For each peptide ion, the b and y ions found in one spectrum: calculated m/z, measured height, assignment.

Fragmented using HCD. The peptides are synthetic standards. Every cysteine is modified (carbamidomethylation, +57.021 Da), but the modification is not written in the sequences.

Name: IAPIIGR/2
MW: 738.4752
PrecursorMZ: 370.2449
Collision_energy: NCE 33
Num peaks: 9
175.1190 47 y1+
185.1284 12 b2+
232.1404 14 y2+
278.1843 40 y5++
282.1812 2 b3+
345.2245 100 y3+
458.3085 75 y4+
555.3613 77 y5+
626.3984 12 y6+

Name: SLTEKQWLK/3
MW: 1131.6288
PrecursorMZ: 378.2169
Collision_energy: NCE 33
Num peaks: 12
147.1128 100 y1+
201.1234 20 b2+
260.1969 28 y2+
351.7185 8 y5++
416.2398 4 y6++
446.2762 34 y3+
466.7636 19 y7++
574.3348 23 y4+
687.3672 4 b6+
702.4297 44 y5+
831.4723 13 y6+
932.5200 3 y7+

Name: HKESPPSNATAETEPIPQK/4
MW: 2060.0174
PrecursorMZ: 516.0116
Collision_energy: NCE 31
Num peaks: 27
147.1128 8 y1+
226.1186 18 b6+++
266.1612 3 b2+
275.1714 5 y2+
290.1479 6 b5++
291.6841 20 y5++
338.6743 2 b6++
372.2242 100 y3+
382.1903 3 b7++
439.2118 5 b8++
474.7303 10 b9++
482.2358 5 b4+
485.3082 5 y4+
525.2542 17 b10++
526.2461 2 b15+++
560.7727 20 b11++
579.2885 2 b5+
582.3610 61 y5+
625.2940 23 b12++
675.8179 11 b13++
711.4036 3 y6+
740.3392 7 b14++
812.4512 5 y7+
877.4163 2 b8+
948.4534 4 b9+
1049.5011 3 b10+
1120.5382 1 b11+

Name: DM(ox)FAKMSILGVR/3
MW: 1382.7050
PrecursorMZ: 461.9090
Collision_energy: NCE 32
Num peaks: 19
175.1190 21 y1+
222.6501 7 y4++
263.0696 21 b2+
274.1874 5 y2+
331.2088 84 y3+
410.1380 11 b3+
414.1750 1 b7++
444.2929 100 y4+
452.2758 10 y8++
481.1751 9 b4+
487.7944 4 y9++
557.3770 17 y5+
561.3286 12 y10++
644.4090 31 y6+
740.3106 4 b6+
775.4495 28 y7+
827.3427 11 b7+
903.5444 6 y8+
940.4267 4 b8+

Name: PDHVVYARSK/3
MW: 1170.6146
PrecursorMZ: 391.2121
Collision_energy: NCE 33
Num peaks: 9
147.1128 29 y1+
213.0870 8 b2+
350.1459 73 b3+
449.2143 36 b4+
461.2831 39 y4+
548.2827 8 b5+
624.3464 100 y5+
723.4148 48 y6+
822.4832 19 y7+

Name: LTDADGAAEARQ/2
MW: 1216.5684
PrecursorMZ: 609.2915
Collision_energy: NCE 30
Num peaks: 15
147.0764 7 y1+
215.1390 49 b2+
303.1775 6 y2+
330.1660 33 b3+
374.2146 29 y3+
401.2031 10 b4+
503.2572 23 y4+
516.2300 11 b5+
574.2944 64 y5+
645.3315 24 y6+
702.3529 92 y7+
817.3799 82 y8+
888.4170 37 y9+
1003.4439 100 y10+
1104.4916 26 y11+

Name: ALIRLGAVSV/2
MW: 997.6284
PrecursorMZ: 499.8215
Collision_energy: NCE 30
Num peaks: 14
118.0863 27 y1+
185.1284 10 b2+
205.1183 100 y2+
304.1867 2 y3+
348.2318 2 b7++
441.2820 7 b9++
454.3136 7 b4+
567.3977 3 b5+
624.4191 6 b6+
695.4563 55 b7+
701.4304 7 y7+
794.5247 98 b8+
814.5145 16 y8+
881.5567 33 b9+

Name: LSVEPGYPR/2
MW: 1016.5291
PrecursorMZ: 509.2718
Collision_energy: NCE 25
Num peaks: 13
201.1234 19 b2+
272.1717 6 y2+
295.1583 21 y5++
300.1918 5 b3+
359.6796 2 y6++
409.2138 4 y7++
429.2344 16 b4+
452.7298 2 y8++
492.2565 3 y4+
589.3093 100 y5+
718.3519 30 y6+
817.4203 25 y7+
904.4523 17 y8+

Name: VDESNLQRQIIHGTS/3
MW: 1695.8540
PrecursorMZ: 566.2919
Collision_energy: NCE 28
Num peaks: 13
106.0499 2 y1+
215.1026 30 b2+
344.1452 3 b3+
401.1779 17 y4+
456.2565 3 y8++
514.2620 6 y5+
520.2858 6 y9++
576.8278 5 y10++
627.3461 2 y6+
633.8493 8 y11++
677.3653 27 y12++
741.8866 67 y13++
799.4001 100 y14++